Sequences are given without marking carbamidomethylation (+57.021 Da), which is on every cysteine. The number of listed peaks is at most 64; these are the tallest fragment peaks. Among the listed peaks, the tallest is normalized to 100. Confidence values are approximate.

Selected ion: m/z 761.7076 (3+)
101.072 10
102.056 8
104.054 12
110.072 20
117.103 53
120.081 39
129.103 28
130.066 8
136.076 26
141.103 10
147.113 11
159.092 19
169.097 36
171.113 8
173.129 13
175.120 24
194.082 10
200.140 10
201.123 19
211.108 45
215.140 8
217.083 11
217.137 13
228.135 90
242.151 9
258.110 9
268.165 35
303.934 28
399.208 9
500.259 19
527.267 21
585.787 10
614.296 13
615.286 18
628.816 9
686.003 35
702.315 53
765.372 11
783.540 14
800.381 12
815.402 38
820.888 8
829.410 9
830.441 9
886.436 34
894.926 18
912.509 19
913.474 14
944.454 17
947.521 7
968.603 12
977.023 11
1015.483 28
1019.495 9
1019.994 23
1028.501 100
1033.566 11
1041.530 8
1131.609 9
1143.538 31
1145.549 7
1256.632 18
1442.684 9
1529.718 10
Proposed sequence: VQPAVMQSWLQEALSDSTHR 90%
Modified residues: none; Chemical formula: C98H155N29O32S; Theoretical neutral mass: 2282.1114 Da; Error: -4.5 ppm; Cleavages seen: 14 of 19; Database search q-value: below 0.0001; Protein match: Conserved oligomeric Golgi complex subunit 2 (Cog2, Q921L5); Protein's organism: Mus musculus; Observed mass: 2282.101 Da; Stretches of unproven order: V1-Q2, P3-A4, S8-W9, S17-H19
Fragment ions: 101.072 imm(Q), 102.056 imm(E), 104.054 imm(M), 110.072 imm(H), 141.103 int(PA-CO), 159.092 imm(W), 169.097 int(PA), 171.113 int(AV), 173.129 int(LS-CO), 175.120 y1, 200.140 a2, 201.123 int(LS), 211.108 b2-NH3, 228.135 b2, 242.151 int(LQ), 258.110 int(QE), 268.165 int(PAV), 399.208 int(PAVM), 500.259 y4, 527.267 int(PAVMQ), 614.296 int(PAVMQS), 615.286 y5, 628.816 y11++, 686.003 y18+++, 702.315 y6, 765.372 y13++, 815.402 y7, 820.888 y14-NH3++, 829.410 y14++, 886.436 y8, 894.926 y15++, 944.454 y16++, 1015.483 y9, 1019.495 y18-H2O++, 1019.994 y18-NH3++, 1028.501 y18++, 1143.538 y10, 1256.632 y11, 1529.718 y13

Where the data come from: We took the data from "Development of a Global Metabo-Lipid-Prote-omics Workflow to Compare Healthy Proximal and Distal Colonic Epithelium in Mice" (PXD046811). Species of origin: Mus musculus. Conditions of this sample: genotype: wild type; health: healthy. The peptides result from digestion with trypsin. The fragmentation method was HCD, and the measurements were made on Q Exactive HF-X.